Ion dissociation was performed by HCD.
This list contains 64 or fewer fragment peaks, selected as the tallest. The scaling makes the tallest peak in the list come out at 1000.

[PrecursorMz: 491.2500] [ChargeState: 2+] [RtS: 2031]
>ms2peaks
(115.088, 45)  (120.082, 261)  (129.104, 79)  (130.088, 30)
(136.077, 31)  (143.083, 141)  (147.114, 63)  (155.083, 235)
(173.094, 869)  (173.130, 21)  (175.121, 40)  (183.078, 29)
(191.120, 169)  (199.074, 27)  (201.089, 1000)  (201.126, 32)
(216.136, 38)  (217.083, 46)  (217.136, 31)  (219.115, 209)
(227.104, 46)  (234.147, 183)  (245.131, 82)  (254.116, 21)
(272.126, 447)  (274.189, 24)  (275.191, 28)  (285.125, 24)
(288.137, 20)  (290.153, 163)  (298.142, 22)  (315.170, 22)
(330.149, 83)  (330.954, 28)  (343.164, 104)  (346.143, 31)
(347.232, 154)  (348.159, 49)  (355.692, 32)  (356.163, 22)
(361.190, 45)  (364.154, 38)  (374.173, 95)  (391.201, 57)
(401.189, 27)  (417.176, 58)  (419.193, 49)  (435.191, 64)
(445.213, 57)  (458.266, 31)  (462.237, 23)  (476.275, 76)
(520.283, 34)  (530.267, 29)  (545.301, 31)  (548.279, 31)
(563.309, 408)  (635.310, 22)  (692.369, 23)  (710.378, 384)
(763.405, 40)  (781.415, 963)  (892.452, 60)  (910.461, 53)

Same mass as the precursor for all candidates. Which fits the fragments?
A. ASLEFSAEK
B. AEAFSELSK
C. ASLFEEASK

Candidate B.

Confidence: high, 99%
Peak identities: 147.114 (y1), 234.147 (y2), 347.232 (y3), 476.275 (y4), 563.309 (y5), 710.378 (y6), 355.692 (y6++), 781.415 (y7), 910.461 (y8), 201.089 (b2), 272.126 (b3), 419.193 (b4), 129.104 (y1-H2O), 130.088 (y1-NH3), 216.136 (y2-H2O), 458.266 (y4-H2O), 545.301 (y5-H2O), 692.369 (y6-H2O), 763.405 (y7-H2O), 892.452 (y8-H2O), 183.078 (b2-H2O), 254.116 (b3-H2O), 401.189 (b4-H2O), 173.094 (a2), 391.201 (a4), 173.130 (internal LS-CO), 191.120 (internal AF-CO), 199.074 (internal SE-H2O), 201.126 (internal LS), 217.083 (internal SE), 219.115 (internal AF), 330.149 (internal EAF-H2O), 346.143 (internal FSE-H2O), 348.159 (internal EAF), 364.154 (internal FSE), 435.191 (internal EAFS), 120.082 (Imm-F)